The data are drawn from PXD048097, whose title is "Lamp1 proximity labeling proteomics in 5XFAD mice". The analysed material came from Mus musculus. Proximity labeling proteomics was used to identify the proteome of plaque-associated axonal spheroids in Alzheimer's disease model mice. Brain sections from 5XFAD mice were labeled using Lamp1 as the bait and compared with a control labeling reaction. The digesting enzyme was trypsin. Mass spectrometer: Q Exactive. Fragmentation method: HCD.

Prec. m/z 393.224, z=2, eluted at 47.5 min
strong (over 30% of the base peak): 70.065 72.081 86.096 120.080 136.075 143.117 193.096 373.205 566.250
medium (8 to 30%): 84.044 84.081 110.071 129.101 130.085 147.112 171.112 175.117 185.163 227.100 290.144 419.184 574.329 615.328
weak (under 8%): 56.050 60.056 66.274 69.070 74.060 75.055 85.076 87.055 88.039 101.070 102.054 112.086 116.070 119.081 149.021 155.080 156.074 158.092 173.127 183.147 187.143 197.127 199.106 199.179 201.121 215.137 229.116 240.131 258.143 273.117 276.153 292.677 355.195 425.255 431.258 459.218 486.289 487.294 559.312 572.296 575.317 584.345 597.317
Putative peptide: AVEIPEK
Probability: 0.95
Modified residues: none
Molecular formula: C35H60N8O12
Calculated mass: 784.4331 Da
Matched intensity: 54%
Bonds covered: 5 of 6
Neutral mass: 784.433 Da
Order not shown by the fragments: A1-V2
Explained peaks:
| m/z | ion |
|---|---|
| 86.096 | imm. L/I |
| 143.117 | a2 |
| 72.081 | imm. V |
| 373.205 | y3 |
| 70.065 | imm. P |
| 147.112 | y1 |
| 84.081 | imm. K-NH3 |
| 171.112 | b2 |
| 129.101 | y1-H2O |
| 227.100 | int(PE) |
| 615.328 | y5 |
| 84.044 | imm. E-H2O |
| 130.085 | y1-NH3 |
| 102.054 | imm. E |
| 201.121 | int(VE-CO) |
| 355.195 | y3-H2O |
| 276.153 | y2 |
| 486.289 | y4 |
| 199.106 | int(PE-CO) |
| 597.317 | y5-H2O |
| 229.116 | int(VE) |
| 258.143 | y2-H2O |